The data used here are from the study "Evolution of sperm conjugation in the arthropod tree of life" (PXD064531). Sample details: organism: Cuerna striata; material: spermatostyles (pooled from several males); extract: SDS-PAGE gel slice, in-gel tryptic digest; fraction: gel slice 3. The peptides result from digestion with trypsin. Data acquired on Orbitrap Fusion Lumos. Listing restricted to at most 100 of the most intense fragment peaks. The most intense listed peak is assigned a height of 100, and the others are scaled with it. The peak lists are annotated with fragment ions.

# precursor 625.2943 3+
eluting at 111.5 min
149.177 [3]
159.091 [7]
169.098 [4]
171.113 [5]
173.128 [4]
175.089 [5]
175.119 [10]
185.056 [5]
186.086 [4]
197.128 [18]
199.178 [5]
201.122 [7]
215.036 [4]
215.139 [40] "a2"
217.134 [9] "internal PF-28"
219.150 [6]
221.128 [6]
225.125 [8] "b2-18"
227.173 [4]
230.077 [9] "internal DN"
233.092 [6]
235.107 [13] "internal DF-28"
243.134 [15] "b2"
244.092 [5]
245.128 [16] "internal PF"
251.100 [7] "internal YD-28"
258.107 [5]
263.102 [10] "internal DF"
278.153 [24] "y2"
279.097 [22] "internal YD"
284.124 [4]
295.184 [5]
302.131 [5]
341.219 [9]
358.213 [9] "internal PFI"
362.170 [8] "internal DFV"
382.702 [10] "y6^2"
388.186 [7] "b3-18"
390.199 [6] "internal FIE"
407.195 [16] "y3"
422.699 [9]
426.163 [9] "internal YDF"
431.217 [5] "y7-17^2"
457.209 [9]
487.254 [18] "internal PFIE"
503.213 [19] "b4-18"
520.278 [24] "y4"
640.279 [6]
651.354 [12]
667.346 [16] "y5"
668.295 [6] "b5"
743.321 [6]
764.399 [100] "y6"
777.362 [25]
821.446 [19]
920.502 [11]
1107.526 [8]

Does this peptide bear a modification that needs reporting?
None.

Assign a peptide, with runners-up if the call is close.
{"ELYDFVDNNPFIEMK": "99%"}

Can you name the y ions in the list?
y2, y3, y4, y5 and y6.

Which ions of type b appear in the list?
b2 and b5.